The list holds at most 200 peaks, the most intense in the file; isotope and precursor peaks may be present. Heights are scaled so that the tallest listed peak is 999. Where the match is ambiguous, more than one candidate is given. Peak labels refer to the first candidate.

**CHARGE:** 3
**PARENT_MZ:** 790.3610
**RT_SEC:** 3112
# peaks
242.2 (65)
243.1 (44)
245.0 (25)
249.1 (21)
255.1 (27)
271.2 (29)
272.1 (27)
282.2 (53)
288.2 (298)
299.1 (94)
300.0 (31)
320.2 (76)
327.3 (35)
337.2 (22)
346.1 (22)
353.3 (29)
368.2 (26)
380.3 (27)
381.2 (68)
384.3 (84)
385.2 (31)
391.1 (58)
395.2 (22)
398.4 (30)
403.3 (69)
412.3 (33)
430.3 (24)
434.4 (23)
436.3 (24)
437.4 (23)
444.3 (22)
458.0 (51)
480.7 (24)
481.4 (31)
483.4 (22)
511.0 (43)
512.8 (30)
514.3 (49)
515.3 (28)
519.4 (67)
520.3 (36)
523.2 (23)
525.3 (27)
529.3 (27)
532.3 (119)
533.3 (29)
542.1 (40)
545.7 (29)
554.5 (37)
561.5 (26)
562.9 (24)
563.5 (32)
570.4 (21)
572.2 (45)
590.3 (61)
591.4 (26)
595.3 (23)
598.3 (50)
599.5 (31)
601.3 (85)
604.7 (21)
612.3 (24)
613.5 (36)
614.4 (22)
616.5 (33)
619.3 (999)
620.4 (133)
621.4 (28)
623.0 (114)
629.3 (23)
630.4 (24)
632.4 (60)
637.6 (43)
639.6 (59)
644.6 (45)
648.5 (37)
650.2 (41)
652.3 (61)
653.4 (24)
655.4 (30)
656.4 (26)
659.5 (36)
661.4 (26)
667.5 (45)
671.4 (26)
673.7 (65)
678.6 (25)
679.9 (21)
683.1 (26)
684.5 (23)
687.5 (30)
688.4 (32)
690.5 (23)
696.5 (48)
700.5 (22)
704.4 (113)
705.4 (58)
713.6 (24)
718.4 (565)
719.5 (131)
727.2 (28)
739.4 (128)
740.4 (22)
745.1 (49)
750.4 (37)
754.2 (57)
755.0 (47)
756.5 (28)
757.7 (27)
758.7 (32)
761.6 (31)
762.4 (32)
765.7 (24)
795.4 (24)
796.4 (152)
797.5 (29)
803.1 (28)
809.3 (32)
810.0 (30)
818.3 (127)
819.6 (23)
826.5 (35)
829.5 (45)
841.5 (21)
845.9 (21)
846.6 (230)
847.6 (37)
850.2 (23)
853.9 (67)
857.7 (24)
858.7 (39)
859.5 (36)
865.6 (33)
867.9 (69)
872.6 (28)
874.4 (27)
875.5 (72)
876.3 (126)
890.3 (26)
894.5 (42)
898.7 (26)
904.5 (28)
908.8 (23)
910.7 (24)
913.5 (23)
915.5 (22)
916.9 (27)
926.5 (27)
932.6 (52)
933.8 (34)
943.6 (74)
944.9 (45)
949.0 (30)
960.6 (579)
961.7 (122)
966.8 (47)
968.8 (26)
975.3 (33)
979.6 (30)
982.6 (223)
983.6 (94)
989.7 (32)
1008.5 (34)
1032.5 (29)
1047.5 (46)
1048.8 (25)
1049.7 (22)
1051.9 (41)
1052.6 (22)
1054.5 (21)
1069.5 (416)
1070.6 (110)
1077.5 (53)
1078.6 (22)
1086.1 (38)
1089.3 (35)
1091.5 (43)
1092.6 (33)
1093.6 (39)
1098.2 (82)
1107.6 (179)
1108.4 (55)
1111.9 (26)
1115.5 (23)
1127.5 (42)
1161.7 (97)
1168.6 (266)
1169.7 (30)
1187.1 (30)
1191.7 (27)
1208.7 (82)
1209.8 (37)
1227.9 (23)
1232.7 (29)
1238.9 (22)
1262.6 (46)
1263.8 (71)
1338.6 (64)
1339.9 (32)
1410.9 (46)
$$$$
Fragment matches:
m/z 288.2: y2
m/z 320.2: b3
m/z 403.3: y3
m/z 519.4: b5
m/z 532.3: y4
m/z 533.3: y4 iso1
m/z 601.3: y5-H2O
m/z 619.3: y5
m/z 620.4: y5 iso1
m/z 623.0: b12-H2O 2+
m/z 704.4: b7
m/z 718.4: y6
m/z 818.3: b8
m/z 846.6: y7
m/z 847.6: y7 iso1
m/z 876.3: b16 2+
m/z 960.6: y8
m/z 961.7: y8 iso1
m/z 1047.5: b10
m/z 1098.2: b20 2+
m/z 1107.6: y9
m/z 1108.4: y9 iso1
m/z 1161.7: b11
m/z 1208.7: y10
m/z 1209.8: y10 iso1
m/z 1262.6: b12
Putative peptide: GDFAKANNNDNTFNQVSEDLR
Confidence: secure, 99%
Precursor error: -2.9 ppm; Residues whose order the peaks leave open: G1-F3, A4-K5, A6-N7, N9-D10

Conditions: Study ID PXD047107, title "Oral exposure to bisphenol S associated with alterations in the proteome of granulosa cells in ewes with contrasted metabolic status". The sample was prepared from Ovis aries. Recorded for this sample: strain: Ile-de-France; material: granulosa cells from preovulatory follicles; fraction: gel band 3. Cleavage enzyme: trypsin. Acquisition was done on LTQ Orbitrap Velos. Fragment tolerance: 0.5 m/z.